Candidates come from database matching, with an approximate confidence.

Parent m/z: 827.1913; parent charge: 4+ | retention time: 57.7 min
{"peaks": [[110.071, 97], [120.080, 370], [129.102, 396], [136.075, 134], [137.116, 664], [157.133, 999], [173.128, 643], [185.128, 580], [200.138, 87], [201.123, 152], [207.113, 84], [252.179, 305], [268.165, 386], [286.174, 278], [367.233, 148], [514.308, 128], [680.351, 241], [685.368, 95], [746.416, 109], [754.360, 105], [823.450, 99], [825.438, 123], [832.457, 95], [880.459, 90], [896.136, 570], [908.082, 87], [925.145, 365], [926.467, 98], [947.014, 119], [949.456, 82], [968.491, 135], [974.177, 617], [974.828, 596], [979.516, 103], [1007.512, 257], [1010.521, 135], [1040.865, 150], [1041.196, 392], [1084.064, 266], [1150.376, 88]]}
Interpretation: AITVFSPDGHLFQVEYAQEAVKKGSTAVGVR at M+1 - highly likely, 90%
Share of listed intensity explained: 64% | Source protein: Proteasome subunit alpha type-7 (PSMA7, O14818) | Neutral mass: 3304.736 Da (M+1 peak) | Residues whose order the peaks leave open: A1-I2, P7-D8, G9-L11, F12-E15, Y16-K23, G24-R31
Fragment assignments: 110.071 imm H | 120.080 imm F | 136.075 imm Y | 157.133 a(2) | 173.128 TV-CO internal | 185.128 b(2) | 201.123 TV internal | 268.165 b(3)-H2O | 286.174 b(3) | 367.233 b(4)-H2O | 514.308 b(5)-H2O | 746.416 y(8) | 823.450 y(16)-H2O²⁺ | 825.438 y(23)³⁺ | 832.457 y(16)²⁺ | 896.136 y(25)³⁺ | 925.145 y(26)³⁺ | 974.177 y(27)³⁺ | 1040.865 y(29)³⁺ | 1041.196 y(29)³⁺ iso1 | 1084.064 y(20)²⁺

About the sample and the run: Organism of origin: Homo sapiens. Experimental condition: material: cell lysate; method: SILAC, Q Exactive; silac pair: MCF-10A vs MCF-7. Enzymatic digestion was performed using trypsin. Peptides were fragmented with HCD.